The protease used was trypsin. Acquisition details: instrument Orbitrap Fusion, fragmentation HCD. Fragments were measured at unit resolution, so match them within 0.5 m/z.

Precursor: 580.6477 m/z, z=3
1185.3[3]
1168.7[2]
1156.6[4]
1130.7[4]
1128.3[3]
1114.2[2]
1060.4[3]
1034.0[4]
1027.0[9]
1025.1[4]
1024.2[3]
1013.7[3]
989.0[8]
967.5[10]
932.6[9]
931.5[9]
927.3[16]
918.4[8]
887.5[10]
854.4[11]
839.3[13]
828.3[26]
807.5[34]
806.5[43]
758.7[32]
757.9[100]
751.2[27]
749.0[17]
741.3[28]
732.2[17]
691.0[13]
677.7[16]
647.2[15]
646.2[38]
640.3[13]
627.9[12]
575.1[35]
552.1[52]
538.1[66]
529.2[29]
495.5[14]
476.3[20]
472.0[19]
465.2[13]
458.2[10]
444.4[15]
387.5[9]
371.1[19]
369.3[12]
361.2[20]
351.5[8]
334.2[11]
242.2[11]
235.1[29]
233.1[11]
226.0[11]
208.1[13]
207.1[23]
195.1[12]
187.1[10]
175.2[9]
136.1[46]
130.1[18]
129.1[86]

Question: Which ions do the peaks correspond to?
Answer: 175.2 = y1 +R, 361.2 = y3 +VS, 476.3 = y4 +D, 575.1 = y5 +V, 646.2 = y6 +A, 887.5 = y8 +LK, 444.4 = y8^2+, 1130.7 = y10 +NE, 757.9 = y14^2+, 806.5 = y15^2+ +P, 538.1 = y15^3+, 226.0 = b2 +KP, 458.2 = y4-H2O, 749.0 = y14-H2O^2+, 647.2 = y6 M+1

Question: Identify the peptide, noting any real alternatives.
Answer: KPPASENELKAVDVSR
Confidence in the match: 0.99

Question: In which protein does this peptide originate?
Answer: tRNA-binding domain-containing protein (XELAEV_18005697mg, A0A974DXS0), residues 140 to 155.

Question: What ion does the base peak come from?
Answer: That peak, m/z 757.9, is y14^2+: the last 14 residues (PASENELKAVDVSR), charge 2+.